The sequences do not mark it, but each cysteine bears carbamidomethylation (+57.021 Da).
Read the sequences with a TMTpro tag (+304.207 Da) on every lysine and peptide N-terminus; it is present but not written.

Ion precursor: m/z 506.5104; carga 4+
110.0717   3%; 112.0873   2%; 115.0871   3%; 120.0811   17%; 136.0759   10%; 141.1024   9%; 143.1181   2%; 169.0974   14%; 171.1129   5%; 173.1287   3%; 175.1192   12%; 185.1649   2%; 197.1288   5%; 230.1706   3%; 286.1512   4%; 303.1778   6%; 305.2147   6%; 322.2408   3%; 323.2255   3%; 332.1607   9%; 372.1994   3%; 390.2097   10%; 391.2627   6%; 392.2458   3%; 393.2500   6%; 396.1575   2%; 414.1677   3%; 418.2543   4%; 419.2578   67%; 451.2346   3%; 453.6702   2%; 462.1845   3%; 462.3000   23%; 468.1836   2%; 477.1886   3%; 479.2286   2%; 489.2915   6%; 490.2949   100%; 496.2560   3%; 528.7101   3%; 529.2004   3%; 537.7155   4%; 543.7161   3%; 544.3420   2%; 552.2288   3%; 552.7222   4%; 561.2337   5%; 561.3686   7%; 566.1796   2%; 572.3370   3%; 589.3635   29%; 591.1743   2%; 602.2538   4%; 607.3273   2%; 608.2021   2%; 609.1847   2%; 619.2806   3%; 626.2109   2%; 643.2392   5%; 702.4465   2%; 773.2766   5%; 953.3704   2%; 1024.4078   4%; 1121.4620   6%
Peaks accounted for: y1 = 175.12, y2 = 303.18, y3 = 390.21, y4 = 529.20, y5 = 643.24, y7 = 953.37, y7^2+ = 477.19, y8 = 1024.41, y9 = 1121.46, y9^2+ = 561.23, b1 = 419.26, b2 = 490.29, b3 = 589.36, b4 = 702.45, y2-NH3 = 286.15, y3-H2O = 372.20, y5-NH3 = 626.21, y6-NH3 = 773.28, y7-H2O^2+ = 468.18, y9-H2O^2+ = 552.23, y9-NH3^2+ = 552.72, y10-NH3^2+ = 602.25, b3-NH3 = 572.34, a1 = 391.26, a2 = 462.30, a3 = 561.37, int PA-CO = 141.10, int AV-CO = 143.12, int PA = 169.10, int AV = 171.11, int VP = 197.13, int PAY = 332.16, int PAYF = 479.23, imm R-NH3 = 112.09, imm F = 120.08, imm Y = 136.08, tag ion = 305.21
ID: NAVITVPAYFNDSQR + an aluminium ion in place of three protons (+23.958 Da) (site open)
ID confidence: probable, 90%
Also possible: n/a
Observed mass: 2022.012 Da

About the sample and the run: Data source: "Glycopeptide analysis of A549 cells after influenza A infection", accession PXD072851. Proteins were subjected to digestion with trypsin. The experiment used HCD for fragmentation.